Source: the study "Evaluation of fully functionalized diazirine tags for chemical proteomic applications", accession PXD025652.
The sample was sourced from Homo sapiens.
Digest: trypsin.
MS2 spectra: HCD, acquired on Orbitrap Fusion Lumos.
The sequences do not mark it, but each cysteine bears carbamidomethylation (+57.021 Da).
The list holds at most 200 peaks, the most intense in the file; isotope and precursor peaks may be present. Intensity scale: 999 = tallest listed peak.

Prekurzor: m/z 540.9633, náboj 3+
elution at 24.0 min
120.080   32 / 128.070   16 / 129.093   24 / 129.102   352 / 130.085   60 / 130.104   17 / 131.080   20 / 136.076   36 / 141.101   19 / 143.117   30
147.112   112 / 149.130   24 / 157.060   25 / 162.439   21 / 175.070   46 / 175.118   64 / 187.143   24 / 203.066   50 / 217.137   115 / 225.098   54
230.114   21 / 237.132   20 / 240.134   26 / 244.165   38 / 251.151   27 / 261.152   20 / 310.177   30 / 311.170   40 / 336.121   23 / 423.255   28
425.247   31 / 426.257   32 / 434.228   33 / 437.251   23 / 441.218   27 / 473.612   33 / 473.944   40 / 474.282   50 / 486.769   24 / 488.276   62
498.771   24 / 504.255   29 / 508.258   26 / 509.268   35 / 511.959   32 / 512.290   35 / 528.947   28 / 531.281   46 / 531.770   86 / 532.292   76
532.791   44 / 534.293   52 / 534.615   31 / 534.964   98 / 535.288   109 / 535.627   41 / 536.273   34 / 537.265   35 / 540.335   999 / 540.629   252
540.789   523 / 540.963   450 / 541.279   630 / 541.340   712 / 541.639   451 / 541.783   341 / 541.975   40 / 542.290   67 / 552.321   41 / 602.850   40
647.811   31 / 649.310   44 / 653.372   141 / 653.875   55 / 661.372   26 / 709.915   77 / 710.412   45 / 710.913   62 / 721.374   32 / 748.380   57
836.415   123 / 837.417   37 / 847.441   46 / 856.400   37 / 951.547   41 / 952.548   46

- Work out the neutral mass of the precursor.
  From (m/z − 1.00728) × 3 we get 1619.868 Da.

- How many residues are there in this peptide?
  Peptide length = 15 residues.

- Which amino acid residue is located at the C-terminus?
  Lysine (K).

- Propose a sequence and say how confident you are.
  SDLTTKKVVDNTTAK - 0.99

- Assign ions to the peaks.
  y1-H2O+ 129.102, y1-NH3+ 130.085, y1-H2O+ M+1 130.104, y1+ 147.112, a2+ 175.070, b2+ 203.066, b8++ 437.251, y13+++ 473.612, y13+++ M+1 473.944, y13+++ M+2 474.282, y9++ 488.276, y5+ 534.293, parent-H2O+++ 534.964, parent-NH3+++ 535.288, parent-NH3+++ M+1 535.627, parent+++ 540.963, y10++ 552.321, y11++ 602.850, y6+ 649.310, y12++ 653.372, y12++ M+1 653.875, y13++ 709.915, y13++ M+1 710.412, y13++ M+2 710.913, y7+ 748.380, y8+ 847.441